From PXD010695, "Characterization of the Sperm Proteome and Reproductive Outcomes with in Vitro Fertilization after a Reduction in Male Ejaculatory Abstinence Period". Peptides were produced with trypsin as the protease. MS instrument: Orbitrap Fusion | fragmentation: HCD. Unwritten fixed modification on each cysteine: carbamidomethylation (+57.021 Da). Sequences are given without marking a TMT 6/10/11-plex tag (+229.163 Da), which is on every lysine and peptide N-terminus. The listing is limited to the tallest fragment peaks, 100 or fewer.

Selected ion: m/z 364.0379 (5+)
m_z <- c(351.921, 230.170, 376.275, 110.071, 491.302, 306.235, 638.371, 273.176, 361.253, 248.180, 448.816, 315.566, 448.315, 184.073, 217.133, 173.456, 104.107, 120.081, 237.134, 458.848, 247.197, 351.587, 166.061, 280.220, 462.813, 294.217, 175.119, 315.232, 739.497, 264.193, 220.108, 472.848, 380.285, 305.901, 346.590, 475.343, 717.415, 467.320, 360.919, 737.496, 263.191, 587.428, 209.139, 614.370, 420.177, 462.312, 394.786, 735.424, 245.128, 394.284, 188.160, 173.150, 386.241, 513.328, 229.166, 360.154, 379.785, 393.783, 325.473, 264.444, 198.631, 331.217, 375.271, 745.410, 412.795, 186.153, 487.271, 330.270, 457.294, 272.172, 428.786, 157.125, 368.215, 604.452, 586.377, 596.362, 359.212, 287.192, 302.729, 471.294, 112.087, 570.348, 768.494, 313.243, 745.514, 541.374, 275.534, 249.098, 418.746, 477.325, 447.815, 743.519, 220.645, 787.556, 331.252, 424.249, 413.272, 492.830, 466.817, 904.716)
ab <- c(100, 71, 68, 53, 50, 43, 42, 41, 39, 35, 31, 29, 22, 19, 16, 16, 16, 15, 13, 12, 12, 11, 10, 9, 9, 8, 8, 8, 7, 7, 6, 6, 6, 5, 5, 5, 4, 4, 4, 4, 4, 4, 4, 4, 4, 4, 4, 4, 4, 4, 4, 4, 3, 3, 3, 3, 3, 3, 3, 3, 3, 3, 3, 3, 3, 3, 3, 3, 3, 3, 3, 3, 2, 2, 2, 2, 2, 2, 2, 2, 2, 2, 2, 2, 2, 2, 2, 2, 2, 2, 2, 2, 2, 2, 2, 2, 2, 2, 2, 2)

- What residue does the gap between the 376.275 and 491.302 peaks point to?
  A difference of 115.027 is observed; it matches aspartate (D), residue mass 115.027.

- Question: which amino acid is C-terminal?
  K, lysine.

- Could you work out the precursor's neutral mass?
  1815.153 Da [(m/z − 1.00728) × 5].

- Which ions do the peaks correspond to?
  376.28 [y1 +K] | 491.30 [y2 +D] | 638.37 [y3 +F] | 735.42 [y4 +P] | 368.22 [y4++] | 587.43 [b1 +K] | 294.22 [b1++] | 472.85 [b2++ +K] | 315.57 [b2+++] | 541.37 [b3++ +H] | 361.25 [b3+++] | 717.42 [y4-H2O] | 359.21 [y4-H2O++] | 360.15 [internal PFD] | 110.07 [H immonium] | 120.08 [F immonium] | 230.17 [whole tag]

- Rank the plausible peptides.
  KKHPFDK, probability 0.98

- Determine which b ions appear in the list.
  b1, b2 and b3.

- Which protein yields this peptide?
  Synaptojanin-2 (SYNJ2, O15056), residues 809 to 815.

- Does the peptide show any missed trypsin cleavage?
  The number of missed sites is 2: after K1 and K2.

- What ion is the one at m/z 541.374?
  That's b3++ at m/z 541.374, in other words the first 3 residues (KKH), charge 2+.